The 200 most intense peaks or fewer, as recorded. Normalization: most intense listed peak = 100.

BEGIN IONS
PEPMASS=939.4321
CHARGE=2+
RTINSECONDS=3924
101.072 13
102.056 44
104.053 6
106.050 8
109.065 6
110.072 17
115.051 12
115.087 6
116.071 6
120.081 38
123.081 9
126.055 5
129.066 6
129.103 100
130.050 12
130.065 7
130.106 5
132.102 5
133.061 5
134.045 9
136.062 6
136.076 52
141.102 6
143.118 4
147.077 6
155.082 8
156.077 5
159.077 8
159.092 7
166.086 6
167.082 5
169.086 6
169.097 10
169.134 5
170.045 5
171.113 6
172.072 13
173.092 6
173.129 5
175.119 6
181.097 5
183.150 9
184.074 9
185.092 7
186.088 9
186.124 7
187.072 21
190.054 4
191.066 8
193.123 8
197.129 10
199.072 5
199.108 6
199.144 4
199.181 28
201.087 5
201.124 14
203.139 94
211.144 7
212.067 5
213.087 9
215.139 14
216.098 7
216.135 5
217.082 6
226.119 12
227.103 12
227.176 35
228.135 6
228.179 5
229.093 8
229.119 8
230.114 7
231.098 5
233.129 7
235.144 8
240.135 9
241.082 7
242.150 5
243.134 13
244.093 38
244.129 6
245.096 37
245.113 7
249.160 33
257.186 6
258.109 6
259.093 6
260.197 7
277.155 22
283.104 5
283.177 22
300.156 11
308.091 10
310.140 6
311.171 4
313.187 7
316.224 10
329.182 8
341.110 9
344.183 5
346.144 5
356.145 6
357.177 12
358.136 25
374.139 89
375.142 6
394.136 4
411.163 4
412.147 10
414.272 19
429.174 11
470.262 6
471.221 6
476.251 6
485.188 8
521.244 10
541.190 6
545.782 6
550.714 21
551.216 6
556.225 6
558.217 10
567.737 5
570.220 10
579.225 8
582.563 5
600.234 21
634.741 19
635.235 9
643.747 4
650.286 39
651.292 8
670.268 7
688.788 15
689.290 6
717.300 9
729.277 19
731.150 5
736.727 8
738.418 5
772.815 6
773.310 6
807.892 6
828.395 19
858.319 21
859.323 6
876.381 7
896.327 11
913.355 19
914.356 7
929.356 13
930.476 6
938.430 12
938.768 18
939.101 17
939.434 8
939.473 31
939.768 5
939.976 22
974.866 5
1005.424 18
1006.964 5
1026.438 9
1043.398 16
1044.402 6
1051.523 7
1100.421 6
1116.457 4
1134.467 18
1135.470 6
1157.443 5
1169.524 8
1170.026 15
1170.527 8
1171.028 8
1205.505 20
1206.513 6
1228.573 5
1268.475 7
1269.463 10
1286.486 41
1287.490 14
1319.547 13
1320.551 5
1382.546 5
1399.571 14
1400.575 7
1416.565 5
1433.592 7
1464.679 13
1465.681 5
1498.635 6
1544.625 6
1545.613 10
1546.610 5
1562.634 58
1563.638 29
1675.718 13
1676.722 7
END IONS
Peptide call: LYPM[+15.9949]EPEEEANGGEILA
Confidence: 0.99
Elemental formula: C81H124N18O31S | Precursor error: +5.1 ppm | Matched intensity: 35% | Observed mass: 1876.850 Da
Ions assigned:
- 203.139: y2+
- 316.224: y3+
- 1228.573: y12+
- 277.155: b2+
- 521.244: b4+
- 650.286: b5+
- 876.381: b7+
- 1005.424: b8+
- 1134.467: b9+
- 1205.505: b10+
- 1319.547: b11+
- 1433.592: b13+
- 1562.634: b14+
- 1675.718: b15+
- 1116.457: b9-H2O+
- 1416.565: b13-NH3+
- 1498.635: b14-CH4SO+
- 1544.625: b14-H2O+
- 1545.613: b14-NH3+
- 249.160: a2+
- 939.434: precursor++
- 229.093: internal-NGG
- 244.093: internal-GGE
- 300.156: internal-GEI
- 356.145: internal-EPE
- 357.177: internal-GGEI
- 358.136: internal-NGGE
- 374.139: internal-PM[+15.9949]E
- 485.188: internal-EPEE
- 556.225: internal-PEEEA
- 600.234: internal-PM[+15.9949]EPE
- 670.268: internal-PEEEAN
- 729.277: internal-PM[+15.9949]EPEE
- 102.056: immonium E
- 104.053: immonium M
- 136.076: immonium Y
- 375.142: internal-PM[+15.9949]E isotope
- 651.292: b5+ isotope
- 1135.470: b9+ isotope
- 1206.513: b10+ isotope
- 1320.551: b11+ isotope
- 1546.610: b14-NH3+ isotope
- 1563.638: b14+ isotope
- 1676.722: b15+ isotope

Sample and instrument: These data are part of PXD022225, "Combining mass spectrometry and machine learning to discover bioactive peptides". Species: Mus musculus. Recorded for this sample: material: brain; strain: C57BL/KS; genotype: Lepr db/+; health: lean control; time: age 15 weeks. The samples were not digested with a protease. The fragments were produced by HCD.